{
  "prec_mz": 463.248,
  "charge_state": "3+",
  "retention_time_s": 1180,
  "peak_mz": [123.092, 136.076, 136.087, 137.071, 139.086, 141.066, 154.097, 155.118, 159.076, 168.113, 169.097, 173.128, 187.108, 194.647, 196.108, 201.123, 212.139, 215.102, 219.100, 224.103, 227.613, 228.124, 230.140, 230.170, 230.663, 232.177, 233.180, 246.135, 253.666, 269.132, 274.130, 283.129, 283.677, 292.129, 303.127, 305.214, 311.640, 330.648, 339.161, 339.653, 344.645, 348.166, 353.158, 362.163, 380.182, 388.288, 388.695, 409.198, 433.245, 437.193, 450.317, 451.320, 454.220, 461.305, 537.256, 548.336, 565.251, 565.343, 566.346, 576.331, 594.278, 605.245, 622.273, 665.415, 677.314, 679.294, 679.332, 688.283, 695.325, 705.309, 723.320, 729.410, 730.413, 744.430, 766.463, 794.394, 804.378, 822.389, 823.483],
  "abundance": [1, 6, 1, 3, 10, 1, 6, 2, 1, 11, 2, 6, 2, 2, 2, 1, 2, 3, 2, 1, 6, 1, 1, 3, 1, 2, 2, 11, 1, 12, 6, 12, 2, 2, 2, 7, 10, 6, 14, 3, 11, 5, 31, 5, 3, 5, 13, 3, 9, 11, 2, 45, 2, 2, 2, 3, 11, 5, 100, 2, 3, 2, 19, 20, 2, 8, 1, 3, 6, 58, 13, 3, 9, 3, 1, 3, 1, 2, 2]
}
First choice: C(cam)QYISAVDK(tmtpro)
Match confidence: 0.75
Explained peaks: imm(Y) 136.08, int. SA-H2O 141.07, int. SA 159.08, int. IS-CO 173.13, int. VD-CO 187.11, int. IS 201.12, int. VD 215.10, y_2^2 283.68, int. QY 292.13, whole tag 305.21, y_1 451.32, y_2-H2O 548.34, y_2 566.35, y_3 665.42, b_6-H2O 705.31, b_7-H2O 804.38, b_7 822.39, y_5 823.48

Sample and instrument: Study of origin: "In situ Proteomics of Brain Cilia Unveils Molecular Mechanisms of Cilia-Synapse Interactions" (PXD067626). This sample is of Mus musculus origin. Proteolysis: trypsin. Fragmentation mode: HCD.